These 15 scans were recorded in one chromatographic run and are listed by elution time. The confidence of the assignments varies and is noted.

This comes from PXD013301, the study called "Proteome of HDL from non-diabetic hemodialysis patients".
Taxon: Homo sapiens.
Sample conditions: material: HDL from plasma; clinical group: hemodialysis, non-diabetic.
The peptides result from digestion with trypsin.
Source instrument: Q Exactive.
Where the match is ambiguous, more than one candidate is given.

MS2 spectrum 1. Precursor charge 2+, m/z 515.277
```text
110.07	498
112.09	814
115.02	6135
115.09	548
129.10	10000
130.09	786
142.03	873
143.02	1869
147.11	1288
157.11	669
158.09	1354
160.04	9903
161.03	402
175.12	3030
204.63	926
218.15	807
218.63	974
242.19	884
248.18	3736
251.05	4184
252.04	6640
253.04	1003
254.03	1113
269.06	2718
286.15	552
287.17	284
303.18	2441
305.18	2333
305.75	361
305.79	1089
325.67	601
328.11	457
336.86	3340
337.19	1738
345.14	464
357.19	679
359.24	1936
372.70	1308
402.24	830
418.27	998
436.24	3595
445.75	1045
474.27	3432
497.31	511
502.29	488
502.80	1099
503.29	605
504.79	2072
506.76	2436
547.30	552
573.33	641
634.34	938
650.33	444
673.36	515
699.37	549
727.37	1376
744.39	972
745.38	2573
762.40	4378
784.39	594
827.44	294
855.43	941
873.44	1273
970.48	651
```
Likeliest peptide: RAELQEGAR - 0.70; alternatively none of these - 0.30
Peak assignments:
m/z 175.12: y(1)
m/z 303.18: y(3)
m/z 506.76: p-NH3 2+
m/z 727.37: b(6)
m/z 158.09: y(1)-NH3
m/z 873.44: y(8)
m/z 855.43: b(8)
m/z 112.09: imm. R-NH3
m/z 357.19: b(3)
m/z 157.11: y(1)-H2O
m/z 784.39: b(7)
m/z 286.15: y(3)-NH3
m/z 673.36: y(6)
m/z 827.44: a(8)

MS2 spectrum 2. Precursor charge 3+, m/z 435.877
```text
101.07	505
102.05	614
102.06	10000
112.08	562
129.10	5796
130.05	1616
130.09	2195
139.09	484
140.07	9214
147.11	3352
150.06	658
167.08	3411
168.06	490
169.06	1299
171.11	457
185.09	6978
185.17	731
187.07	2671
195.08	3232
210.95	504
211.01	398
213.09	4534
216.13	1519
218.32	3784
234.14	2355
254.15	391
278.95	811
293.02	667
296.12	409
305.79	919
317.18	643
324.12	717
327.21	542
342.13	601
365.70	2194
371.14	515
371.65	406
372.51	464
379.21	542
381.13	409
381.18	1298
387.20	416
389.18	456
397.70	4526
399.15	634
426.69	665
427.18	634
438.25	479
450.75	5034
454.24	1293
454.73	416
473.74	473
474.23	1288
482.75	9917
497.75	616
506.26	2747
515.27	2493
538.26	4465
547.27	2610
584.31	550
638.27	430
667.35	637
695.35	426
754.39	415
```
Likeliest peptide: ET[Dehydrated]EGLRQEM[Oxidation]SK - 0.55; alternatively E[Dehydrated]TEGLRQEM[Oxidation]SK - 0.25; alternatively ETE[Dehydrated]GLRQEM[Oxidation]SK - 0.10
Peak assignments (first sequence):
m/z 102.06: a(1)
m/z 482.75: y(8) 2+
m/z 185.09: a(2)
m/z 129.10: y(1)-H2O
m/z 450.75: y(8)-CH4SO 2+
m/z 213.09: b(2)
m/z 397.70: y(6) 2+
m/z 538.26: y(9)-H2O 2+
m/z 147.11: y(1)
m/z 195.08: b(2)-H2O
m/z 187.07: EG internal
m/z 547.27: y(9) 2+
m/z 515.27: y(9)-CH4SO 2+
m/z 234.14: y(2)
m/z 130.09: y(1)-NH3
m/z 365.70: y(6)-CH4SO 2+
m/z 216.13: y(2)-H2O
m/z 169.06: EG-H2O internal
m/z 381.18: y(3)
m/z 454.24: y(7) 2+
m/z 474.23: y(8)-NH3 2+
m/z 324.12: b(3)-H2O
m/z 317.18: y(3)-CH4SO
m/z 399.15: b(4)
m/z 342.13: b(3)
m/z 327.21: GLR internal
m/z 101.07: imm. Q
m/z 473.74: y(8)-H2O 2+
m/z 171.11: GL internal
m/z 389.18: y(6)-NH3 2+
m/z 638.27: y(5)
m/z 381.13: b(4)-H2O

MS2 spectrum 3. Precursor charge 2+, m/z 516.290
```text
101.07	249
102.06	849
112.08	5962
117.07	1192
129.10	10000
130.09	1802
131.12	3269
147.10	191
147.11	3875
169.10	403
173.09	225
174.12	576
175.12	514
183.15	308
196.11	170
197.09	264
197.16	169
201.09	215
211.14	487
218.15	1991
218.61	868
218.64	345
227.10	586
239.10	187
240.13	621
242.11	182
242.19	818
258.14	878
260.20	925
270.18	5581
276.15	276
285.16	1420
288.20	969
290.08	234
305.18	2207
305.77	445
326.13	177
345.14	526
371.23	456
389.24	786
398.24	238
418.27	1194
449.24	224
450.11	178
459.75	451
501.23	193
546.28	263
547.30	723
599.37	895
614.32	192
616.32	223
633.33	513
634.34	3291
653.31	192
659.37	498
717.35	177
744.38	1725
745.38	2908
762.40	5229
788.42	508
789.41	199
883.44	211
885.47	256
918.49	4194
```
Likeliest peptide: IK[Formyl]QSELSAK - 0.90
Peak assignments:
m/z 129.10: y(1)-H2O
m/z 270.18: b(2)
m/z 762.40: y(7)
m/z 918.49: y(8)
m/z 147.11: y(1)
m/z 634.34: y(6)
m/z 745.38: y(7)-NH3
m/z 305.18: y(3)
m/z 218.15: y(2)
m/z 130.09: y(1)-NH3
m/z 744.38: y(7)-H2O
m/z 285.16: K[Formyl]Q internal
m/z 102.06: imm. E
m/z 242.19: a(2)
m/z 547.30: y(5)
m/z 345.14: QSE internal
m/z 459.75: y(8) 2+
m/z 885.47: b(8)
m/z 101.07: imm. Q
m/z 398.24: b(3)
m/z 616.32: y(6)-H2O
m/z 501.23: K[Formyl]QSE internal
m/z 614.32: b(5)

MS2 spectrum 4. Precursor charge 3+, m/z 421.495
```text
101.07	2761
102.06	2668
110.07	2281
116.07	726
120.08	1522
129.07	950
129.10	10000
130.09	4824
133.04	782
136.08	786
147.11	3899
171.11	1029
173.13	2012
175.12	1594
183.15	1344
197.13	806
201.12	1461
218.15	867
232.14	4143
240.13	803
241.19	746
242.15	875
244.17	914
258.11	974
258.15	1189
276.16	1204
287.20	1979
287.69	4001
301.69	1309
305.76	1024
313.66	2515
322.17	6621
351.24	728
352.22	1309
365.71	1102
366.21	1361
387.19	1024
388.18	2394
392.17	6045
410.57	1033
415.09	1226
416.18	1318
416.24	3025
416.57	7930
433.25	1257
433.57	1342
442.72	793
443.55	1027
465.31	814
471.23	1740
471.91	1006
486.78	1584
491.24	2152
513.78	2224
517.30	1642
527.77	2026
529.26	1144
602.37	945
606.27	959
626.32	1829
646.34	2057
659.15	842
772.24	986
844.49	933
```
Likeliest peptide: LGADM[Oxidation]EDVC[Carbamidomethyl]GR and an aluminium ion in place of three protons (+23.958 Da), position not fixed by the fragments - 0.40; alternatively none of these - 0.60
Peak assignments:
m/z 392.17: y(3)
m/z 232.14: y(2)
m/z 102.06: imm. E
m/z 491.24: y(4)
m/z 175.12: y(1)
m/z 171.11: b(2)
m/z 772.24: b(7)
m/z 606.27: y(5)
m/z 242.15: b(3)
m/z 133.04: imm. C(cam)

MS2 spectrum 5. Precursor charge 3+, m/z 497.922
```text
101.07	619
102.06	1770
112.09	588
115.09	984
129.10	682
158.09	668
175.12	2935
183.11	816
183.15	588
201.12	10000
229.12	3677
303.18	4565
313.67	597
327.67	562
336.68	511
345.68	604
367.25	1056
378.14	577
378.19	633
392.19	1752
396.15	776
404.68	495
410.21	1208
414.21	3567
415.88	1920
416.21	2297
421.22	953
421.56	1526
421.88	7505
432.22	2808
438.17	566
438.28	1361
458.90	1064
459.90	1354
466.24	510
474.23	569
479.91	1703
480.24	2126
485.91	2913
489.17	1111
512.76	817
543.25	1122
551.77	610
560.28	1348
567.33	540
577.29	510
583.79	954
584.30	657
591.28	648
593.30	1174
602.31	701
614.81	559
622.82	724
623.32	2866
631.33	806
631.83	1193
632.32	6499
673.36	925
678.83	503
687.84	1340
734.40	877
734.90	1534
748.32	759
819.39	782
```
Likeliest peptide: unidentified

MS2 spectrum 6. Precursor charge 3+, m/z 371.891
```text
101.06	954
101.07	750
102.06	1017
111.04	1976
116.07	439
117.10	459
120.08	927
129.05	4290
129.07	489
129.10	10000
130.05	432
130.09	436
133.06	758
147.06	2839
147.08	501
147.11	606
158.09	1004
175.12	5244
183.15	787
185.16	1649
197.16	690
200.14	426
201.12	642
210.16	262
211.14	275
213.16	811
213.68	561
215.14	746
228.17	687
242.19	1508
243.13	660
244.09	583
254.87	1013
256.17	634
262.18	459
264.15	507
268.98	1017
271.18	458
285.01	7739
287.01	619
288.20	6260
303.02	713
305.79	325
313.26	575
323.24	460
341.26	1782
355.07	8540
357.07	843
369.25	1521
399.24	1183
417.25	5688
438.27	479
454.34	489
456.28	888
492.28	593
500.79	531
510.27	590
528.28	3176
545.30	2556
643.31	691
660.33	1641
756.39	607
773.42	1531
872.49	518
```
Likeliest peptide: IKVLN[Deamidated]QELR - 0.98
Peak assignments:
m/z 288.20: y(2)
m/z 417.25: y(3)
m/z 175.12: y(1)
m/z 528.28: y(4)-NH3
m/z 545.30: y(4)
m/z 341.26: b(3)
m/z 660.33: y(5)
m/z 773.42: y(6)
m/z 242.19: b(2)
m/z 399.24: y(3)-H2O
m/z 102.06: imm. E
m/z 158.09: y(1)-NH3
m/z 456.28: KVLN[Deamidated] internal
m/z 101.07: imm. Q
m/z 643.31: y(5)-NH3
m/z 756.39: y(6)-NH3
m/z 492.28: y(8)-NH3 2+
m/z 313.26: a(3)
m/z 500.79: y(8) 2+
m/z 872.49: y(7)
m/z 264.15: y(4)-H2O 2+
m/z 454.34: b(4)
m/z 323.24: b(3)-H2O
m/z 271.18: y(2)-NH3

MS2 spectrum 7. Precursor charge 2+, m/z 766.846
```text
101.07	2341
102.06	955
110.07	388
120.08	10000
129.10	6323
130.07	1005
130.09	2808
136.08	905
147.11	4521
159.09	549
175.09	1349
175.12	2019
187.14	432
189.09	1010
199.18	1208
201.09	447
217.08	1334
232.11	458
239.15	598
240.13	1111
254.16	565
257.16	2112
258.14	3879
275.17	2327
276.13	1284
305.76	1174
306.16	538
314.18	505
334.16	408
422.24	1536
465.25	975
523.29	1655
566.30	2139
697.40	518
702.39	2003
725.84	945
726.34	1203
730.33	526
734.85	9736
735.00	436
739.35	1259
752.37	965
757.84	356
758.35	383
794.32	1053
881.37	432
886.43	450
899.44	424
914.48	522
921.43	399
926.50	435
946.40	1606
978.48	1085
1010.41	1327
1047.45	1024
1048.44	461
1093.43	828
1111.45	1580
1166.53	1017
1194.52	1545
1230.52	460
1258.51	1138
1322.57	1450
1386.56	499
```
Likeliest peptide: [Formyl]-M[Oxidation]REWFSETFQK - 0.55; alternatively [Formyl]-MREW[Oxidation]FSETFQK - 0.20; alternatively none of these - 0.25
Peak assignments (first sequence):
m/z 120.08: imm. F
m/z 734.85: p-CH4SO 2+
m/z 129.10: y(1)-H2O
m/z 147.11: y(1)
m/z 258.14: y(2)-NH3
m/z 130.09: y(1)-NH3
m/z 101.07: imm. Q
m/z 275.17: y(2)
m/z 257.16: y(2)-H2O
m/z 523.29: y(4)
m/z 946.40: b(7)-CH4SO
m/z 1111.45: b(8)
m/z 1194.52: b(9)-CH4SO
m/z 422.24: y(3)
m/z 1322.57: b(10)-CH4SO
m/z 1010.41: b(7)
m/z 739.35: y(6)
m/z 1258.51: b(9)
m/z 794.32: b(5)
m/z 1047.45: b(8)-CH4SO
m/z 102.06: imm. E
m/z 1093.43: b(8)-H2O
m/z 159.09: imm. W
m/z 730.33: b(5)-CH4SO
m/z 1386.56: b(10)
m/z 1230.52: a(9)
m/z 886.43: y(7)
m/z 881.37: b(6)
m/z 758.35: p-NH3 2+
m/z 757.84: p-H2O 2+

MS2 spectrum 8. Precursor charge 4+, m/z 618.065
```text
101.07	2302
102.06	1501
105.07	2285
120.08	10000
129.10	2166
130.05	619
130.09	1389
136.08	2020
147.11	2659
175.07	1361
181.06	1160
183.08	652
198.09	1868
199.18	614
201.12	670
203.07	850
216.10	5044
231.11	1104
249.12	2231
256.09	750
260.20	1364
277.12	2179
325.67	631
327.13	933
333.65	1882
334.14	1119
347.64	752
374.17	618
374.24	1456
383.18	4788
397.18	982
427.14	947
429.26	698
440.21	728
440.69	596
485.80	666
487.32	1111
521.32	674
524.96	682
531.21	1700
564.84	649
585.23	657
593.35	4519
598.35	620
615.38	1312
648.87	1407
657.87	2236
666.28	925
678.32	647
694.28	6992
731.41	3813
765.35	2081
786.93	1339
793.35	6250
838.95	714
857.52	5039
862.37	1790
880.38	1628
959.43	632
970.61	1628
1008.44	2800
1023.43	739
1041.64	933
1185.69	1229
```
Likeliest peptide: DSGRDYVSQFEGSALGK[Carbamidomethyl]QLNLK - 0.75; alternatively none of these - 0.25
Peak assignments:
m/z 120.08: imm. F
m/z 694.28: b(6)
m/z 793.35: b(7)
m/z 216.10: SQ internal
m/z 857.52: y(7)
m/z 593.35: y(11) 2+
m/z 731.41: y(13) 2+
m/z 1008.44: b(9)
m/z 147.11: y(1)
m/z 101.07: imm. Q
m/z 657.87: y(12) 2+
m/z 249.12: FE-CO internal
m/z 277.12: FE internal
m/z 129.10: y(1)-H2O
m/z 765.35: a(7)
m/z 136.08: imm. Y
m/z 198.09: SQ-H2O internal
m/z 862.37: b(8)-H2O
m/z 531.21: b(5)
m/z 880.38: b(8)
m/z 970.61: y(8)
m/z 102.06: imm. E
m/z 374.24: y(3)
m/z 648.87: y(12)-H2O 2+
m/z 130.09: y(1)-NH3
m/z 260.20: y(2)
m/z 175.07: a(2)
m/z 786.93: y(14)-NH3 2+
m/z 615.38: y(5)
m/z 1185.69: y(11)
m/z 487.32: y(4)
m/z 397.18: b(7) 2+
m/z 1041.64: y(9)
m/z 666.28: a(6)
m/z 203.07: b(2)
m/z 347.64: b(6) 2+
m/z 838.95: y(15) 2+
m/z 429.26: y(7) 2+
m/z 521.32: y(9) 2+
m/z 485.80: y(8) 2+
m/z 564.84: y(10) 2+
m/z 598.35: y(5)-NH3
m/z 440.69: b(8) 2+

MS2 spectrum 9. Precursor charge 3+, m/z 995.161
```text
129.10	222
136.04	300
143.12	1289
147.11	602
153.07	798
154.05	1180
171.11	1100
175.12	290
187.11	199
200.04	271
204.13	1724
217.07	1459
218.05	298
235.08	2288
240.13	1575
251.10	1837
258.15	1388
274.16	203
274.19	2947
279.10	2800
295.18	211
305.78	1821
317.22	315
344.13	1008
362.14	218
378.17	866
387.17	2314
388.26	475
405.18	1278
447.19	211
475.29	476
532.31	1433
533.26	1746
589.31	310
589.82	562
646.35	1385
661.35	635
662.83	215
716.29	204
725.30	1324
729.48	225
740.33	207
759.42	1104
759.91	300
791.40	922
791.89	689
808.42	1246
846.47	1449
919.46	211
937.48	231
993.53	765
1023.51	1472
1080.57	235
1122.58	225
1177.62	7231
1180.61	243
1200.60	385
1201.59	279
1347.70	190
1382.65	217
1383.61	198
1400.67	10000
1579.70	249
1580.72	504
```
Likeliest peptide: FYHKADGMLHISGLSSVDAGAYRC[Carbamidomethyl]VAR at M+2 - 0.50; alternatively none of these - 0.50
Peak assignments:
m/z 1400.67: b(12)
m/z 240.13: ISG-H2O internal
m/z 1023.51: y(9)
m/z 258.15: ISG internal
m/z 791.40: y(15) 2+
m/z 661.35: y(5)
m/z 175.12: y(1)
m/z 1382.65: b(12)-H2O
m/z 662.83: y(12) 2+

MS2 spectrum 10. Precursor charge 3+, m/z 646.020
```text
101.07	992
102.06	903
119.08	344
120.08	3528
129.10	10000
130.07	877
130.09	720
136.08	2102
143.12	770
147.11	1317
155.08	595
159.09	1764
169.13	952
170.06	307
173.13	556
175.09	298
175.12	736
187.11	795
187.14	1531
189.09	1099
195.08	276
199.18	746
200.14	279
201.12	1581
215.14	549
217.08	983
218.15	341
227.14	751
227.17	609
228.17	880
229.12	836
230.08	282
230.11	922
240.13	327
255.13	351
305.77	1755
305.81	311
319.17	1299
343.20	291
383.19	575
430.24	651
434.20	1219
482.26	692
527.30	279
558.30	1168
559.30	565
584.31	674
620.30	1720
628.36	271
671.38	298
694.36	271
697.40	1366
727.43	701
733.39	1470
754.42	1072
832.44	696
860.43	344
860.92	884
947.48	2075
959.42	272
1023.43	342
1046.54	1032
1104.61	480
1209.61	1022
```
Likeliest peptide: VKDLATVYVDVLK[Carboxymethyl]DSGR - 0.75; alternatively none of these - 0.25
Peak assignments:
m/z 136.08: imm. Y
m/z 947.48: y(8)
m/z 620.30: y(5)
m/z 733.39: y(6)
m/z 319.17: y(3)
m/z 434.20: y(4)
m/z 1046.54: y(9)
m/z 1209.61: y(10)
m/z 228.17: b(2)
m/z 175.12: y(1)
m/z 727.43: b(7)
m/z 832.44: y(7)
m/z 1104.61: b(10)
m/z 343.20: b(3)
m/z 628.36: b(6)

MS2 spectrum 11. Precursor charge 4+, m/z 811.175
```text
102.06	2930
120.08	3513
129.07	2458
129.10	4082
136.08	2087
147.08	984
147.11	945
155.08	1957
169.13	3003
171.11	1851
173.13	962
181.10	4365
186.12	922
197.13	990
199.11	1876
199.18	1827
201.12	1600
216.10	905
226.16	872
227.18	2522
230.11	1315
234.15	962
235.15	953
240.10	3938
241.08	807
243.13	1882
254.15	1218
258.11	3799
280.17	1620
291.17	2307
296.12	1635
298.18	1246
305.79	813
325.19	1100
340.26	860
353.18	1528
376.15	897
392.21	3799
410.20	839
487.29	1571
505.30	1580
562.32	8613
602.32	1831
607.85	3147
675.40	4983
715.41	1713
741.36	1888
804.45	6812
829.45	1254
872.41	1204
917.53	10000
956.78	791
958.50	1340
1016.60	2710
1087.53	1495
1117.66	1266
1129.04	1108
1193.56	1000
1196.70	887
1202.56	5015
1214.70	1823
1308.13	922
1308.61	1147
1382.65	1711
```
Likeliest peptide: FNPNSPGKILLMDLNEEDPTVLELGITGSK - 0.90
Peak assignments:
m/z 917.53: y(9)
m/z 562.32: y(6)
m/z 804.45: y(8)
m/z 675.40: y(7)
m/z 181.10: PT-H2O internal
m/z 129.10: y(1)-H2O
m/z 392.21: y(4)
m/z 120.08: imm. F
m/z 607.85: y(12) 2+
m/z 102.06: imm. E
m/z 1016.60: y(10)
m/z 227.18: IL internal
m/z 291.17: y(3)
m/z 155.08: PG internal
m/z 243.13: LE internal
m/z 199.11: PT internal
m/z 171.11: LG internal
m/z 199.18: IL-CO internal
m/z 1214.70: y(12)
m/z 280.17: PTV-H2O internal
m/z 201.12: TV internal
m/z 505.30: y(5)
m/z 298.18: PTV internal
m/z 173.13: TV-CO internal
m/z 234.15: y(2)
m/z 147.11: y(1)
m/z 186.12: GK internal
m/z 1196.70: y(12)-H2O
m/z 340.26: ILL internal

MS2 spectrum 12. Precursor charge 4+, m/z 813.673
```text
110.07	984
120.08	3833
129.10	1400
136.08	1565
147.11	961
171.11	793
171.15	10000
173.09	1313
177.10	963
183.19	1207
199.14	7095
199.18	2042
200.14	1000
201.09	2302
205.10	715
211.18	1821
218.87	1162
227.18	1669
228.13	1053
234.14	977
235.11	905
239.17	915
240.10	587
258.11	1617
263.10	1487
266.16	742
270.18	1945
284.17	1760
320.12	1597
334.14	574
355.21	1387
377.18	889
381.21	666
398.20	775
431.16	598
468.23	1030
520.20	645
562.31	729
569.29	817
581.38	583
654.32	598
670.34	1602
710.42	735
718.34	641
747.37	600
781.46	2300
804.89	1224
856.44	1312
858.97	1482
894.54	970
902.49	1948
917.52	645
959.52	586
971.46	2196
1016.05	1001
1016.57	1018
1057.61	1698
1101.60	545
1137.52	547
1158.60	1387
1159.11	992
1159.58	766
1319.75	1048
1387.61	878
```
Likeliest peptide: VVAEGFDFAN[Deamidated]GINISPDGKYVYIAELLAHK - 0.80; alternatively VVAEGFDFANGINISPDGKYVYIAELLAHK at M+1 - 0.05; alternatively VVAEGFDFANGIN[Deamidated]ISPDGKYVYIAELLAHK - 0.05
Peak assignments (first sequence):
m/z 171.15: a(2)
m/z 199.14: b(2)
m/z 120.08: imm. F
m/z 201.09: AE internal
m/z 781.46: y(7)
m/z 199.18: LL-CO internal
m/z 902.49: y(16) 2+
m/z 270.18: b(3)
m/z 284.17: y(2)
m/z 1057.61: y(9)
m/z 227.18: LL internal
m/z 258.11: AEG internal
m/z 320.12: GFD internal
m/z 136.08: imm. Y
m/z 263.10: FD internal
m/z 858.97: y(15) 2+
m/z 129.10: y(1)-H2O
m/z 355.21: y(3)
m/z 173.09: AE-CO internal
m/z 228.13: IN internal
m/z 1319.75: y(11)
m/z 1016.05: y(18) 2+
m/z 110.07: imm. H
m/z 894.54: y(8)
m/z 177.10: GF-CO internal
m/z 147.11: y(1)
m/z 235.11: FD-CO internal
m/z 171.11: VA internal
m/z 398.20: PDGK internal
m/z 266.16: y(2)-H2O
m/z 710.42: y(6)
m/z 205.10: GF internal
m/z 381.21: b(4)-H2O
m/z 718.34: b(7)
m/z 240.10: AEG-H2O internal
m/z 581.38: y(5)
m/z 334.14: EGF internal

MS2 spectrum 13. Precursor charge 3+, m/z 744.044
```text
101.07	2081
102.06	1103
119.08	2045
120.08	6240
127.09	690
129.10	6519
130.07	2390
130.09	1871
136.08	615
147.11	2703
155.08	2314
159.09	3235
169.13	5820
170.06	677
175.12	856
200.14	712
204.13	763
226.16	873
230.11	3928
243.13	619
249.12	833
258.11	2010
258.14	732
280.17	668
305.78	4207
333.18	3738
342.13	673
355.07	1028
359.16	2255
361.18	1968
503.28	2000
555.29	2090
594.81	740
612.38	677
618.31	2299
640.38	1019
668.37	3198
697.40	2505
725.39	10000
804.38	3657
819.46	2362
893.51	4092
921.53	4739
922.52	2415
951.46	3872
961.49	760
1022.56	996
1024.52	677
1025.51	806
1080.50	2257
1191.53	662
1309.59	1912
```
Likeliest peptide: [Formyl]-LREQLGPVTQEFWDNLEK - 0.70; alternatively none of these - 0.30
Peak assignments:
m/z 725.39: b(6)
m/z 129.10: y(1)-H2O
m/z 120.08: imm. F
m/z 921.53: b(8)
m/z 893.51: a(8)
m/z 230.11: TQ internal
m/z 951.46: y(7)
m/z 804.38: y(6)
m/z 159.09: imm. W
m/z 668.37: b(5)
m/z 147.11: y(1)
m/z 697.40: a(6)
m/z 130.07: y(2)-NH3 2+
m/z 155.08: GP internal
m/z 618.31: y(5)
m/z 1080.50: y(8)
m/z 359.16: TQE internal
m/z 555.29: b(4)
m/z 101.07: imm. Q
m/z 258.11: EQ internal
m/z 503.28: y(4)
m/z 1309.59: y(10)
m/z 130.09: y(1)-NH3
m/z 102.06: imm. E
m/z 640.38: a(5)
m/z 1022.56: b(9)
m/z 258.14: y(2)-H2O
m/z 127.09: GP-CO internal
m/z 1191.53: y(9)-NH3
m/z 243.13: LE internal

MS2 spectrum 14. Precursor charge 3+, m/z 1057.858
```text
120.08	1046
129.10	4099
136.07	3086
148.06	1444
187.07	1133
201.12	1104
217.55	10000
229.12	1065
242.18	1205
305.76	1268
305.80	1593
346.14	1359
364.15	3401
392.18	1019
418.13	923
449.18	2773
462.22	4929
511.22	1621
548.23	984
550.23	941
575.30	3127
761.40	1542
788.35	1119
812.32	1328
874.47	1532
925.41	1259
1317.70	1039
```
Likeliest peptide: DLYSKSTAAM[Oxidation]STYTGIFTDQVLSVLKGEE at M+1 - 0.90
Peak assignments:
m/z 462.22: y(4)
m/z 364.15: FTD internal
m/z 575.30: y(5)
m/z 136.07: imm. Y
m/z 761.40: y(7)
m/z 874.47: y(8)
m/z 148.06: y(1)
m/z 346.14: FTD-H2O internal
m/z 788.35: b(15)-H2O 2+
m/z 201.12: a(2)
m/z 229.12: b(2)
m/z 120.08: imm. F
m/z 1317.70: y(12)
m/z 392.18: b(3)

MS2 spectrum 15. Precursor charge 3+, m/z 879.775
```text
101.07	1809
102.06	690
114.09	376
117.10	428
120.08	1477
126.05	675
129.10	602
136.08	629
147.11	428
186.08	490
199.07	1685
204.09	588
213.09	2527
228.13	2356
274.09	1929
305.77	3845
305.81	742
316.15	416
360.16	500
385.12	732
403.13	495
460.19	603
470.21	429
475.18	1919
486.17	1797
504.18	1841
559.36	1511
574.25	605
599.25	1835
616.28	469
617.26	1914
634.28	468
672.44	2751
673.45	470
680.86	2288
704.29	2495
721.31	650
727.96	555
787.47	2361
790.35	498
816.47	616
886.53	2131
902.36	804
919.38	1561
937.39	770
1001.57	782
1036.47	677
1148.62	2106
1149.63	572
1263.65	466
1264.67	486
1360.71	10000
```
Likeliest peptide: [Carbamidomethyl]-QSM[Oxidation]TLSSEVQIPDFDVDLGTILR - 0.70; alternatively none of these - 0.30
Peak assignments:
m/z 1360.71: y(12)
m/z 672.44: y(6)
m/z 213.09: PD internal
m/z 704.29: b(6)-NH3
m/z 787.47: y(7)
m/z 228.13: VQ internal
m/z 680.86: y(12) 2+
m/z 886.53: y(8)
m/z 1148.62: y(10)
m/z 475.18: PDFD internal
m/z 617.26: b(5)-NH3
m/z 504.18: b(4)-NH3
m/z 101.07: imm. Q
m/z 919.38: b(8)-H2O
m/z 559.36: y(5)
m/z 120.08: imm. F
m/z 1001.57: y(9)
m/z 937.39: b(8)
m/z 102.06: imm. E
m/z 1036.47: b(9)
m/z 721.31: b(6)
m/z 574.25: PDFDV internal
m/z 360.16: PDF internal
m/z 790.35: b(7)-H2O
m/z 403.13: b(3)-NH3
m/z 616.28: b(5)-H2O
m/z 634.28: b(5)
m/z 1263.65: y(11)
m/z 316.15: SEV internal